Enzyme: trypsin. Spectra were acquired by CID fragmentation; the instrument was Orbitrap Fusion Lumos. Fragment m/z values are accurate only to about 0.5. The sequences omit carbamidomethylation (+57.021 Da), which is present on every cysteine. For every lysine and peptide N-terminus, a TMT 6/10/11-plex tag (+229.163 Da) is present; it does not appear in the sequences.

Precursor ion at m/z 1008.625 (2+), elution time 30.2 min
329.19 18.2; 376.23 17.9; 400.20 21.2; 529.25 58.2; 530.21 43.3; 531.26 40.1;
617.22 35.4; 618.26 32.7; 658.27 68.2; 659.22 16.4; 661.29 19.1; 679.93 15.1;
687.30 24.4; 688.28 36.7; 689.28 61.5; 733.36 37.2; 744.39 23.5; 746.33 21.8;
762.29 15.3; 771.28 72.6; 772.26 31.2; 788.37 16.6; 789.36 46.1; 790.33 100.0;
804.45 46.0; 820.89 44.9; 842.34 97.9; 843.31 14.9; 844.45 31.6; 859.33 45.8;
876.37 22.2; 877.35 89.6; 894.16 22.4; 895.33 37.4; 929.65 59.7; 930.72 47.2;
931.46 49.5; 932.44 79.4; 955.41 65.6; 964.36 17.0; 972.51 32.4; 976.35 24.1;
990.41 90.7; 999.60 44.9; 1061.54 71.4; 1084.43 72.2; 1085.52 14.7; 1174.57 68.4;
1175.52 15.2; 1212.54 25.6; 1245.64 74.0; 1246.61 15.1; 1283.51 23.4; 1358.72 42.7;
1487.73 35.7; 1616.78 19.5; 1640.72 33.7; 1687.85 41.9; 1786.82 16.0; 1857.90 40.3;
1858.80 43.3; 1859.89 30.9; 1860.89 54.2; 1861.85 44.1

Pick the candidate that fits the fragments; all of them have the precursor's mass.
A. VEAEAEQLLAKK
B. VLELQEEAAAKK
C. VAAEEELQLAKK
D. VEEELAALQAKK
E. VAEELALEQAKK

It is E, VAEELALEQAKK.

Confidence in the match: 99%
Peak annotations: b6 = 842.34; y4 = 932.44; y7 = 1245.64; b5 = 771.28; b8 = 1084.43; y5 = 1061.54; y6 = 1174.57; b4 = 658.27; b7 = 955.41; b3 = 529.25; y3 = 804.45; b11++ = 820.89; prec-H2O++ = 999.60; y8 = 1358.72; y11 = 1687.85; y2 = 733.36; y9 = 1487.73; b11 = 1640.72; y11++ = 844.45; b5 13C = 772.26; b9 = 1212.54; y9++ = 744.39; b10 = 1283.51; b2 = 400.20; y10 = 1616.78; b1 = 329.19; y1 = 376.23; b4 13C = 659.22; y6 13C = 1175.52; y7 13C = 1246.61; y8++ = 679.93; b6 13C = 843.31; b8 13C = 1085.52